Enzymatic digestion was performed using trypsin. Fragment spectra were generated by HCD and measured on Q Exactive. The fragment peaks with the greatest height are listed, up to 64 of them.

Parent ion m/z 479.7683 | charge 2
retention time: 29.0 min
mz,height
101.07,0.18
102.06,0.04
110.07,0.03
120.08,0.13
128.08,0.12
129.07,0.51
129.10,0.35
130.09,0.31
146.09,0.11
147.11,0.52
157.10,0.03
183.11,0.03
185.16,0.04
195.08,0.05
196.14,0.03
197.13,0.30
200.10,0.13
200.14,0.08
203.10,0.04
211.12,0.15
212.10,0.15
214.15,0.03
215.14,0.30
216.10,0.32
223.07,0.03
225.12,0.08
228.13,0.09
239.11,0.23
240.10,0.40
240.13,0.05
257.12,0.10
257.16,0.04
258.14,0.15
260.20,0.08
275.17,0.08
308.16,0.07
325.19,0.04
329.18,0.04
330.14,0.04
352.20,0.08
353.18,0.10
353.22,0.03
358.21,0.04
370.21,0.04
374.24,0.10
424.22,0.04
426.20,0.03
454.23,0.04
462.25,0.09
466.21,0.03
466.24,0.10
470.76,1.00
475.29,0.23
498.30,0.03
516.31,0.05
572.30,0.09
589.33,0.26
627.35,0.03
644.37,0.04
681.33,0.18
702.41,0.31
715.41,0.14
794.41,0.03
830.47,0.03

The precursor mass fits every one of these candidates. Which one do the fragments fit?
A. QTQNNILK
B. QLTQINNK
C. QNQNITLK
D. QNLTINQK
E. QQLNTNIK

E

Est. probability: 0.99
Annotation: y1 = 147.11, y2 = 260.20, y3 = 374.24, y4 = 475.29, y5 = 589.33, y6 = 702.41, y7 = 830.47, b2 = 257.12, b3 = 370.21, y1-H2O = 129.10, y1-NH3 = 130.09, y5-NH3 = 572.30, b2-H2O = 239.11, b2-NH3 = 240.10, b3-H2O = 352.20, b3-NH3 = 353.18, b4-H2O = 466.24, b6-H2O = 681.33, b7-H2O = 794.41, a1 = 101.07, precursor-H2O++ = 470.76, internal LN-CO = 200.14, internal NT = 216.10, internal LN = 228.13, internal LNT = 329.18, internal NTN = 330.14